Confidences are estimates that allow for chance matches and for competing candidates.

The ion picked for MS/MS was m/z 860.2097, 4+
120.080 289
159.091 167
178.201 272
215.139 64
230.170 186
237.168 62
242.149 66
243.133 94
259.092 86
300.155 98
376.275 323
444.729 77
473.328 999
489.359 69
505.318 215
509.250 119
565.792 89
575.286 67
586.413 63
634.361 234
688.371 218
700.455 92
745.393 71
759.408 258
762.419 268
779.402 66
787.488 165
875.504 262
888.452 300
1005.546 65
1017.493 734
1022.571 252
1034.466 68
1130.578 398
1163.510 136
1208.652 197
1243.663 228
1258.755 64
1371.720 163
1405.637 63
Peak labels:
y1 +K(tmt)	376.275
y2 +P	473.328
y2++	237.168
y3 +L	586.413
y4 +N	700.455
y5 +S	787.488
y10	1258.755
b2 +IE	243.133
b3 +G	300.155
b9	1034.466
b10 +E	1163.510
b12 +LE	1405.637
a2	215.139
imm(F)	120.080
cleaved tag	230.170
Candidate peptides:
- IEGLTDEFEELEFLSTINVGLTSISNLPK(tmt) (0.90)
Modified residues: a TMT 6/10/11-plex tag on K29
Molecular formula: C152[13C]4H250N33[15N]O52
Explained intensity: 36%
Bond coverage: 11 of 28
Taxon: Mus musculus
Precursor neutral mass: 3436.810 Da
Order taken from the database: I1-E2, L4-E9, L11-E12, F13-V19, G20-I24

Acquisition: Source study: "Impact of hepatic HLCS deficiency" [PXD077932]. Species: Mus musculus. Recorded for this sample: run type: fraction series; material: liver; genotype: Hlcs floxed; time: 24 h fasted; tmt mix: eGFP-injected control and iCre-injected Hlcs liver knockout; fraction: 7. Protein cleavage by trypsin. Instrument used: Orbitrap Fusion Lumos. Fragmentation used: HCD.